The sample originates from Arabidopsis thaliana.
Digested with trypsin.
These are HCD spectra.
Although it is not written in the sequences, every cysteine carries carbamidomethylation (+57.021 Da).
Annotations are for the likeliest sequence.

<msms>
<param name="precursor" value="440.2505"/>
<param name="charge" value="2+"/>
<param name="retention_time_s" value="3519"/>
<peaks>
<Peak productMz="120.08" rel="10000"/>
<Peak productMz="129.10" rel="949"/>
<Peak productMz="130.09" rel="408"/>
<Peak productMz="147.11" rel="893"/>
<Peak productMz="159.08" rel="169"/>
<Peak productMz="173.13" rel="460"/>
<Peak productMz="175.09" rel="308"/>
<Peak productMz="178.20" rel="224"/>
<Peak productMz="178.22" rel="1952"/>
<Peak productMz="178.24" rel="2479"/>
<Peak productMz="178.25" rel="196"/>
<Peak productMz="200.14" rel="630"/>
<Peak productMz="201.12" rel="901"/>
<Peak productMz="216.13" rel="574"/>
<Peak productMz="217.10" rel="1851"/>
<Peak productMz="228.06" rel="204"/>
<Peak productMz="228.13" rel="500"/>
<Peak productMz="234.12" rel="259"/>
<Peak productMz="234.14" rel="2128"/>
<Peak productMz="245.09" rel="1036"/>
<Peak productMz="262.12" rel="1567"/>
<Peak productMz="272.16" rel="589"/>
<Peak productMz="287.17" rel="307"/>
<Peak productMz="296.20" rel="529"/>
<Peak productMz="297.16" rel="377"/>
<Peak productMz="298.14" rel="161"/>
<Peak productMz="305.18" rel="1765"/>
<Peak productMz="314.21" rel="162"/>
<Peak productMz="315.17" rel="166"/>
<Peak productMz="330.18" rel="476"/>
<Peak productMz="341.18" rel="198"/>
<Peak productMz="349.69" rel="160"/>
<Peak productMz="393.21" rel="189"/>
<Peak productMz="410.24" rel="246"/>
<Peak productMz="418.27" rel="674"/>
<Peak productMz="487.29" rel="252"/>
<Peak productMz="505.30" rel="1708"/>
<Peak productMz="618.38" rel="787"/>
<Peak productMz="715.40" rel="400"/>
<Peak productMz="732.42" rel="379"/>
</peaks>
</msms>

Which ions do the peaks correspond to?
y1 147.11
y2 234.14
y3 305.18
y4 418.27
y5 505.30
y6 618.38
y7 732.42
b2 262.12
y1-H2O 129.10
y1-NH3 130.09
y2-H2O 216.13
y3-H2O 287.17
y4-NH3++ 201.12
y5-H2O 487.29
y7-NH3 715.40
b2-NH3 245.09
a2 234.12
AS internal 159.08
NI-CO internal 200.14
NI internal 228.13
SLA internal 272.16
ISL-H2O internal 296.20
NIS-H2O internal 297.16
ISL internal 314.21
NIS internal 315.17
imm. F 120.08

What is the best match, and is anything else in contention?
FNISLASK 0.99